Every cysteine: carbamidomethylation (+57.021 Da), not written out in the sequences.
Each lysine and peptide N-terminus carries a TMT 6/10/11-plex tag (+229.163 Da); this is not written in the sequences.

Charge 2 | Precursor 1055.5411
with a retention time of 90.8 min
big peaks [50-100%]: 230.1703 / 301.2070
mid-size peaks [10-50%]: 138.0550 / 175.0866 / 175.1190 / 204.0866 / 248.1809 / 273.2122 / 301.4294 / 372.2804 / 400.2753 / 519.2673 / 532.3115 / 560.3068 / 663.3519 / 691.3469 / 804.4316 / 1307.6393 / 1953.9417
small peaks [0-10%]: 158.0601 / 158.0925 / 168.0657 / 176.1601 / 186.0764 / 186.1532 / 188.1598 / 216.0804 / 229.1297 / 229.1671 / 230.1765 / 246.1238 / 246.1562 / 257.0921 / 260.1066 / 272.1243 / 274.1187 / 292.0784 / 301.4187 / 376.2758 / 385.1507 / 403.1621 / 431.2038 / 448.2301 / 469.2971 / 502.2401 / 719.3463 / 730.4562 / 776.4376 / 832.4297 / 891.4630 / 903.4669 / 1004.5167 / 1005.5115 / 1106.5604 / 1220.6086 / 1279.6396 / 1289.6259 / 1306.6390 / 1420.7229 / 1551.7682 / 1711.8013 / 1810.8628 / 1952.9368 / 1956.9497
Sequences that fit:
#1 AVCMLSNTTAIAEAW(+15.99)AR	fairly confident
Mods: oxidation on W15
Molecular formula: C87[13C]4H149N24[15N]O28S2
Precursor error: +6.0 ppm
Matched intensity: 68%
Bonds covered: 15 of 16
Order not shown by the fragments: A12-E13
Interpreted peaks:
158.0925	y1-NH3
175.1190	y1
229.1297	y2-NH3
230.1703	whole tag
246.1238	internal AW(+15.99)-CO
246.1562	y2
260.1066	internal VC
272.1243	internal AEA
273.2122	a1
274.1187	internal AW(+15.99)
292.0784	internal CM
301.2070	b1
372.2804	a2
385.1507	internal EAW(+15.99)-H2O
400.2753	b2
403.1621	internal EAW(+15.99)
431.2038	y3-NH3
448.2301	y3
502.2401	y4-NH3
519.2673	y4
532.3115	a3
560.3068	b3
663.3519	a4
691.3469	b4
719.3463	y6
776.4376	a5
804.4316	b5
832.4297	y7
891.4630	b6
903.4669	y8
1004.5167	y9
1005.5115	b7
1106.5604	b8
1306.6390	y12

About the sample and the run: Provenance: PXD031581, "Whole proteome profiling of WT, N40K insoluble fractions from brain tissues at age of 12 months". This one is from Mus musculus. The sample: run type: fraction series; material: hippocampus; time: 12 months of age; extract: RIPA-insoluble fraction (8 M urea, 2% SDS); tmt mix: wild type and N40K transgenic; fraction: 28. Protein digestion was performed with trypsin. For these measurements the instrument was Q Exactive HF and fragmentation was done by HCD.